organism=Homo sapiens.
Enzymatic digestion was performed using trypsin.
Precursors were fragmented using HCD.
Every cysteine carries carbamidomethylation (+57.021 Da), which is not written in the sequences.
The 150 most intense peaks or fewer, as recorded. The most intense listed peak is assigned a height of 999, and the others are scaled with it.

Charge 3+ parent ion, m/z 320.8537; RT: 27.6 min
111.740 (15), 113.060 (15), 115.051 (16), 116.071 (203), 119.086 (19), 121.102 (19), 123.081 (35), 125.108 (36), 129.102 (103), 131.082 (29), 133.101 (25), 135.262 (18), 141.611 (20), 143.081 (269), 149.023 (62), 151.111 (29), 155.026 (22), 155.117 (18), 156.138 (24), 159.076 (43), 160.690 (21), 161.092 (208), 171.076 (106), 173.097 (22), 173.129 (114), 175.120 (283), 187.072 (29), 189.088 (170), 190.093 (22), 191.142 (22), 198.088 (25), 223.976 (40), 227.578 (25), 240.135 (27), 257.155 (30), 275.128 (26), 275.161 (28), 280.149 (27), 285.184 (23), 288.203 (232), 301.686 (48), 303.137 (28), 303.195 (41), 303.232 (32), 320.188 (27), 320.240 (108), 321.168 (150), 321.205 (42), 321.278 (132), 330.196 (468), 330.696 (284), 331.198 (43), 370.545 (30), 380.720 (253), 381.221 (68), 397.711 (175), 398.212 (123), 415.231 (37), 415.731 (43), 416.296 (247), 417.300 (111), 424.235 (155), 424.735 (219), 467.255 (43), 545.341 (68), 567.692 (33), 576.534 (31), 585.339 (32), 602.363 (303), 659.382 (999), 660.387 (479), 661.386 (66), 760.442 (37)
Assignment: LSTGGEKLR (prob. 99%)
Monoisotopic mass: 959.5400 Da
Share of listed intensity explained: 66%
Cleavages seen: 8 of 8
From protein: Carbonic anhydrase-related protein 11 (CA11, O75493)
Residues: 89-97
Species: Homo sapiens
Peak assignments: 175.120 is y1, 288.203 is y2, 416.296 is y3, 545.341 is y4, 602.363 is y5, 301.686 is y5++, 659.382 is y6, 330.196 is y6++, 760.442 is y7, 380.720 is y7++, 424.235 is y8++, 585.339 is y5-NH3, 415.231 is y8-H2O++, 173.129 is a2, 115.051 is internal GG, 131.082 is internal TG-CO, 159.076 is internal TG, 161.092 is internal ST-CO, 171.076 is internal ST-H2O, 187.072 is internal GE, 189.088 is internal ST, 190.093 is internal ST isotope, 330.696 is y6++ isotope, 331.198 is y6++ 2nd isotope, 381.221 is y7++ isotope, 417.300 is y3 isotope, 660.387 is y6 isotope, 661.386 is y6 2nd isotope